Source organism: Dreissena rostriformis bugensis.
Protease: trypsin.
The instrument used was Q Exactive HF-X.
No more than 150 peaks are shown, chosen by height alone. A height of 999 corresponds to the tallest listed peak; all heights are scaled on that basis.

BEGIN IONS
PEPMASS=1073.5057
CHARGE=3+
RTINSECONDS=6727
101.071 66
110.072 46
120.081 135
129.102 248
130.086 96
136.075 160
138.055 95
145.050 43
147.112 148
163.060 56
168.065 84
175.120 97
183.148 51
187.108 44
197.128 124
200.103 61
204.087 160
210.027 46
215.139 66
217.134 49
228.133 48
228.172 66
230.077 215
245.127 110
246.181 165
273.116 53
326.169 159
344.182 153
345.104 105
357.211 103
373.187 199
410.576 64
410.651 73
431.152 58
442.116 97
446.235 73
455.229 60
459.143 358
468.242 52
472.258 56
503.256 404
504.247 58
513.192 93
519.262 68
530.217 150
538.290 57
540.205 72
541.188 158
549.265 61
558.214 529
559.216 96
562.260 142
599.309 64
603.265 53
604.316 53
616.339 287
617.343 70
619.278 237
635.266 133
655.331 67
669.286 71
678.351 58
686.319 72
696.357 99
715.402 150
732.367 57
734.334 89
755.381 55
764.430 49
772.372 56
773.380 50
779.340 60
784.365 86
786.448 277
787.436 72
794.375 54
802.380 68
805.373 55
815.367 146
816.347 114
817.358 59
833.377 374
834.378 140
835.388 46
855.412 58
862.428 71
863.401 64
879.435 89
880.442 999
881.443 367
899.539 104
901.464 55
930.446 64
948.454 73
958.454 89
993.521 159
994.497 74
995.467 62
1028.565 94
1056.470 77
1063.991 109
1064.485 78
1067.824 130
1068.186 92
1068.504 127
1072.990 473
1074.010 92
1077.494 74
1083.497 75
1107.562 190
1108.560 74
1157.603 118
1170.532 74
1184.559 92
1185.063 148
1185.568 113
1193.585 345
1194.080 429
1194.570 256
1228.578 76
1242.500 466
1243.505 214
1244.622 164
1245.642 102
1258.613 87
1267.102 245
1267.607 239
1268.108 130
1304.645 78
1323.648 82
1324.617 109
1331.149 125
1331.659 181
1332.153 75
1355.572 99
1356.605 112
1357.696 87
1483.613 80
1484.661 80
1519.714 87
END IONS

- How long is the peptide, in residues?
  Residue count: 28.

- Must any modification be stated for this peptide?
  No, there is none to report.

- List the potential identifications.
  #1 NDDNVKFPFQVSFSDENKNLPSGTYEVK (confidence 0.90)

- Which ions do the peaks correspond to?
  147.112 [y1] | 246.181 [y2] | 538.290 [y4] | 696.357 [y6] | 880.442 [y8] | 993.521 [y9] | 1107.562 [y10] | 1193.585 [y21(2+)] | 1267.102 [y22(2+)] | 1331.149 [y23(2+)] | 230.077 [b2] | 345.104 [b3] | 459.143 [b4] | 558.214 [b5] | 686.319 [b6] | 833.377 [b7] | 930.446 [b8] | 1077.494 [b9] | 1304.645 [b11] | 1056.470 [b18(2+)] | 129.102 [y1-18] | 130.086 [y1-17] | 228.172 [y2-18] | 357.211 [y3-18] | 678.351 [y6-18] | 862.428 [y8-18] | 863.401 [y8-17] | 1184.559 [y21-18(2+)] | 1185.063 [y21-17(2+)] | 1258.613 [y22-17(2+)] | 442.116 [b4-17] | 540.205 [b5-18] | 541.188 [b5-17] | 669.286 [b6-17] | 815.367 [b7-18] | 816.347 [b7-17] | 431.152 [a4] | 530.217 [a5] | 1067.824 [parent-17(3+)] | 187.108 [VS internal] | 217.134 [FP-28 internal] | 228.133 [QV internal] | 245.127 [FP internal] | 373.187 [PFQ internal] | 472.258 [PFQV internal] | 635.266 [PSGTYE internal] | 101.071 [immonium Q] | 120.081 [immonium F] | 136.075 [immonium Y] | 559.216 [b5 13C] | 817.358 [b7-17 13C] | 834.378 [b7 13C] | 835.388 [b7 13C2] | 881.443 [y8 13C] | 1108.560 [y10 13C] | 1185.568 [y21-17(2+) 13C] | 1194.080 [y21(2+) 13C] | 1267.607 [y22(2+) 13C] | 1268.108 [y22(2+) 13C2] | 1331.659 [y23(2+) 13C] | 1332.153 [y23(2+) 13C2]

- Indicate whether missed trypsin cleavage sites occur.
  The count is 2, after K6 and K18.

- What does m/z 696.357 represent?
  At m/z 696.357 the ion is y6, which denotes the last 6 residues (GTYEVK), charge 1+.

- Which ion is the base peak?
  Identity of m/z 880.442: y8 - the last 8 residues (PSGTYEVK), charge 1+.

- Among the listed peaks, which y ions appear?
  y1, y2, y4, y6, y8, y9, y10, y21, y22 and y23.